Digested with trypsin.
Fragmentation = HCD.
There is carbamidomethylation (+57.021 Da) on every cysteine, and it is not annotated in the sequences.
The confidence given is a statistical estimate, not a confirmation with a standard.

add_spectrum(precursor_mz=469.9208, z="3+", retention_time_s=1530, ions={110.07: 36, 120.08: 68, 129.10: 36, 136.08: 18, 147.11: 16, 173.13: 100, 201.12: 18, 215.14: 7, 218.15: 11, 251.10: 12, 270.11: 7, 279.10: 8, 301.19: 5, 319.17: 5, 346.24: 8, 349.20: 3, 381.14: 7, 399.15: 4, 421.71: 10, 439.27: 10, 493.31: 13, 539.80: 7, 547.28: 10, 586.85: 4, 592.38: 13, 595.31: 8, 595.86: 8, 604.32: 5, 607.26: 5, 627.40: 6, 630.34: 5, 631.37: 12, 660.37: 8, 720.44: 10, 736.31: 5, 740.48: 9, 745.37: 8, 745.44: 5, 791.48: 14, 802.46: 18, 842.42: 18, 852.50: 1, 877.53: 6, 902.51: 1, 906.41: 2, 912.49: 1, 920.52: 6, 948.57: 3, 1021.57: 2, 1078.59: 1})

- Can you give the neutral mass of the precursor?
  Taking the proton mass 1.00728 off the m/z and then multiplying by 3 gives 1406.741 Da.

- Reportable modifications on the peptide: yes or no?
  No, nothing to report.

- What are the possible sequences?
  * SLEGTEAQVFKAK | confident

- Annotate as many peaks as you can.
  imm F at 120.08 | y1-H2O at 129.10 | y1 at 147.11 | a2 at 173.13 | b2 at 201.12 | y2 at 218.15 | y3 at 346.24 | y4 at 493.31 | y10^2 at 539.80 | y5 at 592.38 | y11-H2O^2 at 595.31 | y11^2 at 604.32 | y6 at 720.44 | y7 at 791.48 | y8-H2O at 902.51 | y8 at 920.52 | y9 at 1021.57 | y10 at 1078.59

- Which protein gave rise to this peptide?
  Protein flightless-1 homolog (FLII, Q13045), residues 822 to 834.

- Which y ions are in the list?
  y1, y2, y3, y4, y5, y6, y7, y8, y9, y10 and y11.

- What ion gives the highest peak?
  The signal at m/z 173.13 corresponds to a2, namely the first 2 residues (SL), charge 1+, minus CO.

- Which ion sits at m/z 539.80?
  mz=539.80; ion=y10^2; description=the last 10 residues (GTEAQVFKAK), charge 2+